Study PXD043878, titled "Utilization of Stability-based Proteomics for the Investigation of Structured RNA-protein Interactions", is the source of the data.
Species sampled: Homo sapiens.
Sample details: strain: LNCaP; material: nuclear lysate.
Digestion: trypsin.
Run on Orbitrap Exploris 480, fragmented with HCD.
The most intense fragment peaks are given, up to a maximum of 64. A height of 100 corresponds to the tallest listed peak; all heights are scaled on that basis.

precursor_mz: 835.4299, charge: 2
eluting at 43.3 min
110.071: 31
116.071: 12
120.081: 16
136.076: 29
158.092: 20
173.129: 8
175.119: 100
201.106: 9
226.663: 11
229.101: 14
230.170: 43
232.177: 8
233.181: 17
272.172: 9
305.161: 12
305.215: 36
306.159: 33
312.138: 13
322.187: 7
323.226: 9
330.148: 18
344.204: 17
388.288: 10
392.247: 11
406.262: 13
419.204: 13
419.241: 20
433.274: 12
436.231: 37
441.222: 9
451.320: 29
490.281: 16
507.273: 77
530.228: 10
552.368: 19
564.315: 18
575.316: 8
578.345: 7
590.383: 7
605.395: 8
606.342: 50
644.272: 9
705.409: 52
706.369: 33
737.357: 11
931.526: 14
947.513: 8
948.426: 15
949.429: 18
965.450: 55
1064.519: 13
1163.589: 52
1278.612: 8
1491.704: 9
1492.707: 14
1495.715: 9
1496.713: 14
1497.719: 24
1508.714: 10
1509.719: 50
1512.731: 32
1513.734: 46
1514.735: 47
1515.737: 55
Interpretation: [TMTpro]-SDVVPMTAENFR
ID confidence: 99%
Could also be: none close
Modifications: a TMTpro tag on the N-terminus
Formula: C66[13C]7H117N17[15N]2O23S
Calculated mass: 1668.8466 Da
Backbone bonds with an ion: 8 of 11
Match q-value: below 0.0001
Source protein: Peptidyl-prolyl cis-trans isomerase E (PPIE, Q9UNP9)
Residues: 162-173
Protein's organism: Homo sapiens
Observed mass: 1668.845 Da
Stretches of unproven order: P5-M6, T7-E9
Ion assignments:
immonium F 120.081
y1-NH3 158.092
y1 175.119
y2-NH3 305.161
tag ion 305.215
PMT-H2O internal 312.138
y2 322.187
PMT internal 330.148
b1 392.247
y3-NH3 419.204
y3 436.231
b2 507.273
PMTAE internal 530.228
a3 578.345
b3 606.342
PMTAEN internal 644.272
b4 705.409
y6 737.357
y8-NH3 948.426
y8 965.450
y9 1064.519
y10 1163.589
y11 1278.612